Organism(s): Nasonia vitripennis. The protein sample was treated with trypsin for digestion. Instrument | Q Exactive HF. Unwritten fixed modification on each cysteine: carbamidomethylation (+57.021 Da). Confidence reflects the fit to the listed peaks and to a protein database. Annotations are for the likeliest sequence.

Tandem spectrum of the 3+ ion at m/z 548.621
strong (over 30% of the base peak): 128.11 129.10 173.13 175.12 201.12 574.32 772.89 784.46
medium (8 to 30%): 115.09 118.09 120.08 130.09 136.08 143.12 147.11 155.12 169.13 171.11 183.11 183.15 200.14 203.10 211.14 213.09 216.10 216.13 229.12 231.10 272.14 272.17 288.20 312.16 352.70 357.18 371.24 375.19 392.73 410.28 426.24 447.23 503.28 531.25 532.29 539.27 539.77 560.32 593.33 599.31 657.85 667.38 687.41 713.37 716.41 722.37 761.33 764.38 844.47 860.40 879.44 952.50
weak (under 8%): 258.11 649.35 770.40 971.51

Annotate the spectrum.
118.09 -> y_1 | 375.19 -> y_3 | 503.28 -> y_4 | 574.32 -> y_5 | 687.41 -> y_6 | 784.46 -> y_7 | 392.73 -> y_7++ | 593.33 -> y_11++ | 657.85 -> y_12++ | 722.37 -> y_13++ | 772.89 -> y_14++ | 201.12 -> b_2 | 860.40 -> b_8 | 229.12 -> y_2-H2O | 357.18 -> y_3-H2O | 952.50 -> y_9-H2O | 713.37 -> y_13-H2O++ | 764.38 -> y_14-NH3++ | 183.11 -> b_2-H2O | 312.16 -> b_3-H2O | 173.13 -> a_2 | 183.15 -> internal-PL-CO | 200.14 -> internal-AK | 203.10 -> internal-TE-CO | 211.14 -> internal-PL | 213.09 -> internal-TE-H2O | 216.13 -> internal-SK | 231.10 -> internal-TE | 258.11 -> internal-QE | 410.28 -> internal-PLAK | 667.38 -> internal-PLAKQE

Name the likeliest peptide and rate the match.
VTEESKDAPLAKQEV, probability 0.99

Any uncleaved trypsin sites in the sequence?
2; cleavage was missed after K6 and K12.

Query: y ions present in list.
y1, y3, y4, y5, y6, y7, y11, y12, y13 and y14.

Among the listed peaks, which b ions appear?
b2 and b8.